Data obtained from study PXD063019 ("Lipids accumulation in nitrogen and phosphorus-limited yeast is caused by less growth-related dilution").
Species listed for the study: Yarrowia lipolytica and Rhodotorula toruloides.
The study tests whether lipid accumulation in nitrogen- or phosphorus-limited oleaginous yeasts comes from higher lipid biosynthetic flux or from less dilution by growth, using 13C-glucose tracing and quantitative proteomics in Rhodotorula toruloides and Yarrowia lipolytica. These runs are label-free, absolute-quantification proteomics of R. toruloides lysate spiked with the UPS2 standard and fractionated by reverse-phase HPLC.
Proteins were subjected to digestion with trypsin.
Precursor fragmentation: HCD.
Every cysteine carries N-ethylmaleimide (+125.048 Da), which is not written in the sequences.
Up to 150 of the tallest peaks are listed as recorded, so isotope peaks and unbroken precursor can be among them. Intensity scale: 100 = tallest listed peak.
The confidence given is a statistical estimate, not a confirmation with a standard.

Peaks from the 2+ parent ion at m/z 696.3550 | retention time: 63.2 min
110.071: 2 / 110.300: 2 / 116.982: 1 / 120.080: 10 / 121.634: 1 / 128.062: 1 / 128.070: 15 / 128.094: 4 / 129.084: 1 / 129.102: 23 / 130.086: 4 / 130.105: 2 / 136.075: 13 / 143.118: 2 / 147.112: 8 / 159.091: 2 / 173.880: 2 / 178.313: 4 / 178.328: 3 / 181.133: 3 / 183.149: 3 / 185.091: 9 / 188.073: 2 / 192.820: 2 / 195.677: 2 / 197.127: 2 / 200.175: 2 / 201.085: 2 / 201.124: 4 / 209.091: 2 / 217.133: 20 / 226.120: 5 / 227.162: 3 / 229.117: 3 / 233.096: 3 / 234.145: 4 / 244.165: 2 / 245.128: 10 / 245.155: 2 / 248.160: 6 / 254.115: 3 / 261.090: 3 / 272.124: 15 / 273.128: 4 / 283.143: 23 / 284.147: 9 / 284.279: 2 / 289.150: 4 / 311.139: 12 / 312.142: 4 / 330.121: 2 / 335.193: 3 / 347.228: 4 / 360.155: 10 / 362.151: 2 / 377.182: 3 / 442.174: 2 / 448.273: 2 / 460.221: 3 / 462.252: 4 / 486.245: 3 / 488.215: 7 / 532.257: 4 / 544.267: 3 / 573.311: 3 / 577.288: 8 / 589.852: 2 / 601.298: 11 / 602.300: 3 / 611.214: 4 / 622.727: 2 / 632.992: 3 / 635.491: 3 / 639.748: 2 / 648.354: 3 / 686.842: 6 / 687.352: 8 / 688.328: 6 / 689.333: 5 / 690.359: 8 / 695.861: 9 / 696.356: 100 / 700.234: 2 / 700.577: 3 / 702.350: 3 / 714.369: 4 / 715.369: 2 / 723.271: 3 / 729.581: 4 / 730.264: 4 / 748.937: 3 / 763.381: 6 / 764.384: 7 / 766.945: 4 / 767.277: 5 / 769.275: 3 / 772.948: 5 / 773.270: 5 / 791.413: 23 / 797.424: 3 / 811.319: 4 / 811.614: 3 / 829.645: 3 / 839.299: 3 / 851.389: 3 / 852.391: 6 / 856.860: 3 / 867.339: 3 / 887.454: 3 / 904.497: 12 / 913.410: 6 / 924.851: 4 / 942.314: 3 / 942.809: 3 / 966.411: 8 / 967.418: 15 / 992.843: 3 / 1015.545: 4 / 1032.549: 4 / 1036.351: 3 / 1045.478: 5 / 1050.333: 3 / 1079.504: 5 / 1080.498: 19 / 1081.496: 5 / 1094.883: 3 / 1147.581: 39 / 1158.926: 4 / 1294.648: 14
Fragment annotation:
* 147.112 = y1 +K
* 248.160 = y2 +T
* 347.228 = y3 +V
* 462.252 = y4 +D
* 577.288 = y5 +D
* 690.359 = y6 +I
* 791.413 = y7 +T
* 904.497 = y8 +L
* 1032.549 = y9 +Q
* 1147.581 = y10 +D
* 1294.648 = y11 +F
* 245.128 = b2 +PF
* 360.155 = b3 +D
* 488.215 = b4 +Q
* 601.298 = b5 +L
* 702.350 = b6 +T
* 1045.478 = b9 +IDD
* 129.102 = y1-H2O
* 130.086 = y1-NH3
* 797.424 = b7-H2O
* 217.133 = a2
* 460.221 = a4
* 687.352 = prec-H2O(2+)
* 696.356 = prec(2+)
* 120.080 = immonium F
* 130.105 = y1-H2O M+1
* 602.300 = b5 M+1
ID: PFDQLTIDDVTK (99%)
Molecular formula: C62H98N14O22
Mass error: -1.8 ppm
Order not shown by the fragments: none